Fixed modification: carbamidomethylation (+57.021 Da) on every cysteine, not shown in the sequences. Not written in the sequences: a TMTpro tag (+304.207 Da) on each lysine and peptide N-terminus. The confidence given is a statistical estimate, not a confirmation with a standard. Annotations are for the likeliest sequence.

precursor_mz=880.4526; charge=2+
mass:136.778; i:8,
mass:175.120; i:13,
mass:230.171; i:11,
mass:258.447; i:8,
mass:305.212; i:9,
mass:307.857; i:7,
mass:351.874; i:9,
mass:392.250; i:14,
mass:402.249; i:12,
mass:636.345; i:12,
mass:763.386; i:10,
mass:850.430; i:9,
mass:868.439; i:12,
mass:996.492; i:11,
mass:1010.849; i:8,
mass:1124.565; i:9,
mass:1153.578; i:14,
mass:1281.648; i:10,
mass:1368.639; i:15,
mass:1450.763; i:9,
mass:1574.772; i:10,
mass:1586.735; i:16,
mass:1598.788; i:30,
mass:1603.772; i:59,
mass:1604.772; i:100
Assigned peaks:
175.12  y1 +R
402.25  y4 +GIG
636.35  y6 +FS
1153.58  y11
1281.65  y12 +Q
1368.64  y13 +S
392.25  b1 +S
868.44  b6
996.49  b7 +Q
1124.57  b8 +Q
763.39  b5-H2O
850.43  b6-H2O
Hits: {"SSQSSSQQFSGIGR": 0.99}
Modifications: only the fixed ones; Calculated mass: 1758.8821 Da; Mass error: +4.8 ppm; Matched intensity: 33%; Backbone bonds with an ion: 8 of 13; Protein: Probable ATP-dependent RNA helicase DDX17 (Ddx17, Q501J6); Residues: 592-605; Organism: Mus musculus

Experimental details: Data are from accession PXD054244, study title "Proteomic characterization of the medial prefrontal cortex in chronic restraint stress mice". The sample originates from Mus musculus. Recorded for this sample: material: medial prefrontal cortex. Digestion of the proteins employed trypsin. Which instrument? Orbitrap Fusion Lumos.